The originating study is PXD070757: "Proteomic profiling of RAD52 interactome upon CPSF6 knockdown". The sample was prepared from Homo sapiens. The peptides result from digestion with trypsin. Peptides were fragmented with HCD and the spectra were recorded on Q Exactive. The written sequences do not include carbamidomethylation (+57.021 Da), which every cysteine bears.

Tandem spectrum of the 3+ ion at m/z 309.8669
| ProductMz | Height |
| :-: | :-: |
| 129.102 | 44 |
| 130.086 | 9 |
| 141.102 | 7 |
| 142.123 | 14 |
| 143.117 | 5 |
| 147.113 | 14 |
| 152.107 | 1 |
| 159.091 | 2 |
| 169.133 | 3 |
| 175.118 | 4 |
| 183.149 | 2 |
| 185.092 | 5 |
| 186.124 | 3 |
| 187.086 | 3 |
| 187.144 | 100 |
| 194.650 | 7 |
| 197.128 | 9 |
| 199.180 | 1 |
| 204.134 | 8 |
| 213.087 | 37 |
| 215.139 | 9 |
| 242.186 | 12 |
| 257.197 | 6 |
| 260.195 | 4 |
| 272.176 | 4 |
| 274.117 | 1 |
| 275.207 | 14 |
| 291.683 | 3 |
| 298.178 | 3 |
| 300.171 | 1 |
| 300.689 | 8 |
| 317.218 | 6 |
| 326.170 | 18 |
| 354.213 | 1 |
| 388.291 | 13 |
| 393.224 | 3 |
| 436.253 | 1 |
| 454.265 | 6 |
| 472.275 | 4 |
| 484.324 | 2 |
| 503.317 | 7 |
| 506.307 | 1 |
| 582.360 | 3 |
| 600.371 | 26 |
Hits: {"ITIPDIKK": "almost certain, 99%"}
Intensity explained: 80%; Backbone bonds with an ion: 6 of 7; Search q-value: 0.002; Taxon: Homo sapiens; Order not shown by the fragments: I1-T2
Ions assigned: 129.102 is y1-H2O, 130.086 is y1-NH3, 147.113 is y1, 185.092 is internal PD-CO, 187.144 is a2, 194.650 is y3++, 197.128 is b2-H2O, 213.087 is internal PD, 215.139 is b2, 242.186 is internal IK, 257.197 is y2-H2O, 275.207 is y2, 291.683 is y5-H2O++, 300.689 is y5++, 326.170 is internal IPD, 388.291 is y3, 454.265 is internal PDIK, 503.317 is y4, 582.360 is y5-H2O, 600.371 is y5